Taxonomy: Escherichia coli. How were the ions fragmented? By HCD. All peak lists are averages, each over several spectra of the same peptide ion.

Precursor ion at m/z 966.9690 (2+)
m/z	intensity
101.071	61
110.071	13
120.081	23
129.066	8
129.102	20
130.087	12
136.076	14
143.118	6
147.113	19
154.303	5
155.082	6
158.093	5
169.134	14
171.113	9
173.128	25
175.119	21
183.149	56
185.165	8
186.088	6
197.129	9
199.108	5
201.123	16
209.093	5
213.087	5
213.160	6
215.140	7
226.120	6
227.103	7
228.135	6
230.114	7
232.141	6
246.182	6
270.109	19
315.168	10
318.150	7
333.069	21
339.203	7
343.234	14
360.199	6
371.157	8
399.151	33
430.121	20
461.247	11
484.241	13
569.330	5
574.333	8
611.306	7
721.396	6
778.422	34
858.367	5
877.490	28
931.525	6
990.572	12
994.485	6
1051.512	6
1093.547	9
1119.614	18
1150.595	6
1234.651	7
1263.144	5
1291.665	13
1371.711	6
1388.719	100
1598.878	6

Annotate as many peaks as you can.
Q immonium = 101.071, F immonium = 120.081, y1-NH3 = 158.093, y1 = 175.119, y2 = 232.141, PGD internal = 270.109, QPI internal = 339.203, y3 = 360.199, PGDE internal = 399.151, y4 = 461.247, y5 = 574.333, PGDEIV internal = 611.306, y6 = 721.396, y7 = 778.422, y8 = 877.490, y9 = 990.572, y10 = 1119.614, y11 = 1234.651, y12 = 1291.665, y13 = 1388.719

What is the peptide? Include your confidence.
* CCQPIPGDEIVGFITQGR, 99%

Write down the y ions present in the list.
y1, y2, y3, y4, y5, y6, y7, y8, y9, y10, y11, y12 and y13.

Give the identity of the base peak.
The ion observed at m/z 1388.719 is y13. It represents the last 13 residues (PGDEIVGFITQGR), charge 1+.

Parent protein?
GTP pyrophosphokinase (relA, P0AG20), residues 612 to 629.

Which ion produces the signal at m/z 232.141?
The peak at m/z 232.141 is assigned to y2, which represents the last 2 residues (GR), charge 1+.